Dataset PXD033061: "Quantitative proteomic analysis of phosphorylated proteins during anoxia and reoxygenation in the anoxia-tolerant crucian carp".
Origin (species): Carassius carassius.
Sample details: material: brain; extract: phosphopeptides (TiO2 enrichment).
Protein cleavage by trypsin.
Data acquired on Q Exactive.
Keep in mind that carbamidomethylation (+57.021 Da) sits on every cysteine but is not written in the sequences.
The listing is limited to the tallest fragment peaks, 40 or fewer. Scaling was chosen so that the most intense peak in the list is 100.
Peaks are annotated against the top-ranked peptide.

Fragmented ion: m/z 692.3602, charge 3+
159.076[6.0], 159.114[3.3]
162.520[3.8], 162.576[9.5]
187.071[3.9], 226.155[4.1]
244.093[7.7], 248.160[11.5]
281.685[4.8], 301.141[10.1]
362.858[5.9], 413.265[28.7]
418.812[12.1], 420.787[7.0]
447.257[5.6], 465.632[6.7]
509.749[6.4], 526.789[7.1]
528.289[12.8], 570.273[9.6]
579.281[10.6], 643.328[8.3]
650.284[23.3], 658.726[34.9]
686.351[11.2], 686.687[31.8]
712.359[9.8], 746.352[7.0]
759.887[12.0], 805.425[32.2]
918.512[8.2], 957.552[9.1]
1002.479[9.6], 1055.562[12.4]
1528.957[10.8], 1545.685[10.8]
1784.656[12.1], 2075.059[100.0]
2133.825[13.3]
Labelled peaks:
  248.160 y2
  528.289 y9^2
  570.273 b10-H2O^2
  579.281 b10^2
  686.351 precursor-H2O^3
  686.687 precursor-NH3^3
  805.425 y7
  918.512 y8
  1002.479 b9-H2O
  1055.562 y9
  2075.059 precursor
Peptide candidates:
- ESGNKEIYVHILDLSETK (prob. 60%)
- something else (prob. 40%)
Neutral mass: 2074.059 Da